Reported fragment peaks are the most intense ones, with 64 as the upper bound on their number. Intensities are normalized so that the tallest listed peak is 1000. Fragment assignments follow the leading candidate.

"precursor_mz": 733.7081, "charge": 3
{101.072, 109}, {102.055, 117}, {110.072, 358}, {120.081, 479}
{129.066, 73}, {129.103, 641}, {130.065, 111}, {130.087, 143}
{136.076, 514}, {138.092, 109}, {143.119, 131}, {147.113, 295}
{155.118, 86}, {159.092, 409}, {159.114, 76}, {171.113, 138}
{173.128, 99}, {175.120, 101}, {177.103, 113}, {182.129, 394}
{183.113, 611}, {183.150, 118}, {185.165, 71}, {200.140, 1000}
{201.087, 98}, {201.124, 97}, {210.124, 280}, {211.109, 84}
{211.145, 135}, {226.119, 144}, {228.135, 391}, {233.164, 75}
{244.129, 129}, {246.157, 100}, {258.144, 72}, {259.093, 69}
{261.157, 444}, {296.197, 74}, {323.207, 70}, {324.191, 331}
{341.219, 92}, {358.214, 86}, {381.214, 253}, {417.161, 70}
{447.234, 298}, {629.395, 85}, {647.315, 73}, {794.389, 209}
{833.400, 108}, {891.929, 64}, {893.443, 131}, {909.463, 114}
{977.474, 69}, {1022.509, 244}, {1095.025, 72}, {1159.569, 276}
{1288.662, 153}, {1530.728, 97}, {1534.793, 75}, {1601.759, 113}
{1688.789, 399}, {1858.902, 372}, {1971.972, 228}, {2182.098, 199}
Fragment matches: nothing assigned
Top hit: not identified

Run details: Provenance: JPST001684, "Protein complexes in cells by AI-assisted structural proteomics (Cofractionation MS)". Species: Bacillus subtilis subsp. subtilis str. 168. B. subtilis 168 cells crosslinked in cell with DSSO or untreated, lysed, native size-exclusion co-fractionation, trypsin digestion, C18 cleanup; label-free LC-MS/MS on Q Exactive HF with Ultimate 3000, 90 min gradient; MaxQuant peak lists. The sample: strain: 168. Digestion enzyme: trypsin.